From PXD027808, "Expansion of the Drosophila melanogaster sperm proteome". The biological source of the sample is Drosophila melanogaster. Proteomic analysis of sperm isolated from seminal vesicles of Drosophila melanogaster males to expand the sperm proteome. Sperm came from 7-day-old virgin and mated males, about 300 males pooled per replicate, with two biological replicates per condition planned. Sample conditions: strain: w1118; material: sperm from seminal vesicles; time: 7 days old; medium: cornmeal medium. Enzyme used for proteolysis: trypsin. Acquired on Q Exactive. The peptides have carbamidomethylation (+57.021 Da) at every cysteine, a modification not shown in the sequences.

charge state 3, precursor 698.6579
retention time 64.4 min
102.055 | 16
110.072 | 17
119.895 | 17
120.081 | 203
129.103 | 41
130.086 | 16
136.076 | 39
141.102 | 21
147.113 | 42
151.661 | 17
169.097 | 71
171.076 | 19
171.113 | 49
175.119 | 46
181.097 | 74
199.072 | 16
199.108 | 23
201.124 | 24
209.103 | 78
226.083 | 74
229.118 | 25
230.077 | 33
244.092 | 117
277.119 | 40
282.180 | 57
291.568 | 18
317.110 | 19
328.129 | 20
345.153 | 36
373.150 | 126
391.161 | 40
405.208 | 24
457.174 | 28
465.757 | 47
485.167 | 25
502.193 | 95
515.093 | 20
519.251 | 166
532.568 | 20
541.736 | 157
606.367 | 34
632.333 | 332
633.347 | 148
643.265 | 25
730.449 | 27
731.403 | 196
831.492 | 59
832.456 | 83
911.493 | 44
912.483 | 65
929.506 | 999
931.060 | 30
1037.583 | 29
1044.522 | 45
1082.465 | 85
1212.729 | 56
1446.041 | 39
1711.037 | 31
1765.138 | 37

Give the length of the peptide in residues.
Residue count: 18.

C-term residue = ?
It is arginine (R).

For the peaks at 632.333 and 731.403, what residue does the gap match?
With a residue mass of 99.068, valine (V) matches the gap of 99.070.

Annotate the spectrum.
175.119 y1 +R
405.208 y3 +TE
519.251 y4 +N
632.333 y5 +L
731.403 y6 +V
832.456 y7 +T
929.506 y8 +P
1044.522 y9 +D
244.092 b2 +EN
391.161 b3 +F
911.493 y8-18
912.483 y8-17
226.083 b2-18
373.150 b3-18
502.193 b4-18
102.055 a1
171.113 int(PT-28)
181.097 int(PT-18)
199.108 int(PT)
201.124 int(TV)
229.118 int(ID)
230.077 int(DN)
277.119 int(FE)
317.110 int(DNS)
120.081 imm(F)

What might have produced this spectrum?
1. ENFEIDNSTDPTVLNTER, 0.99